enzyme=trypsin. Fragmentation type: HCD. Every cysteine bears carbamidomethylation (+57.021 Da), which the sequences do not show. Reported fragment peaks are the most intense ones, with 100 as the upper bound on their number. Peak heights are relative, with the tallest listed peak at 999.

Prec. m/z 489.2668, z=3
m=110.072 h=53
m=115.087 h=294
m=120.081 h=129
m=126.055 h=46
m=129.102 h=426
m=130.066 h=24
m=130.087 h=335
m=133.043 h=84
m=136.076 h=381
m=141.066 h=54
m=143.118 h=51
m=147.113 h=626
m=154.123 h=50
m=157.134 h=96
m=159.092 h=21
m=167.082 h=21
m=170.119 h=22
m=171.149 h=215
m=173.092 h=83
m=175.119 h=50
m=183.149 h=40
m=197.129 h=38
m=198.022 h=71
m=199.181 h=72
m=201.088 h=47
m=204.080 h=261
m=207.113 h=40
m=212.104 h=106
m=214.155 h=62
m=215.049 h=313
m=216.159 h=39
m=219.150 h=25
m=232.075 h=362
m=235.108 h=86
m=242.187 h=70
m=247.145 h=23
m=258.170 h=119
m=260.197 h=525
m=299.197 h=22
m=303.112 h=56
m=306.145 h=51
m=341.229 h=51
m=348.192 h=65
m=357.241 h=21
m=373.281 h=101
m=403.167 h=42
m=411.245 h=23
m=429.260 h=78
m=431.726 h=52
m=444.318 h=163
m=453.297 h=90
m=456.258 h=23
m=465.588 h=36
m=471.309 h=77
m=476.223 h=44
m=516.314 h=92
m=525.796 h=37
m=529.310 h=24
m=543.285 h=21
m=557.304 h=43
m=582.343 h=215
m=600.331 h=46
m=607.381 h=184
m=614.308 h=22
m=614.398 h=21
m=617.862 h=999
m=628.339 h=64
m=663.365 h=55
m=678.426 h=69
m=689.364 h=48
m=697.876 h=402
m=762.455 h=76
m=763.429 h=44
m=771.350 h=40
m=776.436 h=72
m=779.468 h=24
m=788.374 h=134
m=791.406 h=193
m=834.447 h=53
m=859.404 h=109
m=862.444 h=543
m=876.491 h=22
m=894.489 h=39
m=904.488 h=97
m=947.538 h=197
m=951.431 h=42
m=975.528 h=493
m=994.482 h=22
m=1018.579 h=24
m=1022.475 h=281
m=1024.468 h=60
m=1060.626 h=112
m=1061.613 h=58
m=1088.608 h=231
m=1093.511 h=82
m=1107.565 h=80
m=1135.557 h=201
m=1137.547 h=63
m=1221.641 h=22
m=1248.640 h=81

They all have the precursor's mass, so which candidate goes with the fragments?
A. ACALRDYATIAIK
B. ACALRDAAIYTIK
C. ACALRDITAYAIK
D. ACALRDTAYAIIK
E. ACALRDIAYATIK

Pick D, ACALRDTAYAIIK.

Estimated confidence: confident
Ion assignments:
y1-H2O	129.10
y1-NH3	130.09
imm(C(cam))	133.04
imm(Y)	136.08
y1	147.11
int TA	173.09
a2	204.08
int AY-CO	207.11
b2	232.08
int AY	235.11
y2-H2O	242.19
y2	260.20
b3	303.11
int AYA	306.15
int ALR	341.23
int YAI	348.19
y3	373.28
y4	444.32
int ALRD	456.26
y12+++	465.59
y9++	525.80
y10++	582.34
y5	607.38
y11++	617.86
y12-NH3++	689.36
y12++	697.88
b7-NH3	771.35
y7	779.47
b7	788.37
b8	859.40
y8-H2O	876.49
y8	894.49
a9	994.48
b9	1022.48
b10	1093.51